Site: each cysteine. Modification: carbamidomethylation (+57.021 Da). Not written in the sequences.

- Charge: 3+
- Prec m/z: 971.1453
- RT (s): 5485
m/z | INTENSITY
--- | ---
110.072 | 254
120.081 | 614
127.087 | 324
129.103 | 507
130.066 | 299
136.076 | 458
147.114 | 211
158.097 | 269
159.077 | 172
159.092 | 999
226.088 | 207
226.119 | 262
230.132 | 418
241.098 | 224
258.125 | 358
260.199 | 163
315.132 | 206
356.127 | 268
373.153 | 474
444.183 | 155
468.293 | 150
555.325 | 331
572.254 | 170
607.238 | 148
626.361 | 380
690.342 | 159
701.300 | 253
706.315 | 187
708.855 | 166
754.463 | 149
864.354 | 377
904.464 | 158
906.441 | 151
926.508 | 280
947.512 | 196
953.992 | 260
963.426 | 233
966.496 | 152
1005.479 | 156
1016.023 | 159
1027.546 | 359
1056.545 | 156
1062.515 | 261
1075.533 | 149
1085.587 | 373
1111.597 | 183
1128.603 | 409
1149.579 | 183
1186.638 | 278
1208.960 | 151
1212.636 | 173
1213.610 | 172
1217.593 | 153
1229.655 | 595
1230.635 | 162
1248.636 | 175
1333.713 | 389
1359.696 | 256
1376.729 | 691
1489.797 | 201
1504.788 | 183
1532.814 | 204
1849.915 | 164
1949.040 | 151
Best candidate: WADAGAEYVVESTGVFTTTEK[+43.0058]ASAHLK (weak)
Measured neutral mass: 2910.414 Da
Identified fragments: 110.072 = Imm-H, 120.081 = Imm-F, 129.103 = y1-H2O, 136.076 = Imm-Y, 147.114 = y1, 159.077 = internal TG, 159.092 = Imm-W, 230.132 = a2, 258.125 = b2, 260.199 = y2, 315.132 = internal ADAG, 373.153 = b3, 444.183 = b4, 468.293 = y4, 555.325 = y5, 572.254 = b6, 626.361 = y6, 701.300 = b7, 864.354 = b8, 926.508 = y8, 963.426 = b9, 966.496 = y18-NH3 2+, 1016.023 = y19-NH3 2+, 1027.546 = y9, 1128.603 = y10, 1212.636 = y11-NH3, 1229.655 = y11, 1359.696 = y12-NH3, 1376.729 = y12, 1532.814 = y14, 1849.915 = y17

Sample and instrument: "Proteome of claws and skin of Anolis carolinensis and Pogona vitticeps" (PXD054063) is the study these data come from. Organisms in this study: Anolis carolinensis and Pogona vitticeps. Sample conditions: material: back skin. Protein digestion was performed with trypsin. The instrument was Orbitrap Exploris 480, and the fragmentation method was HCD.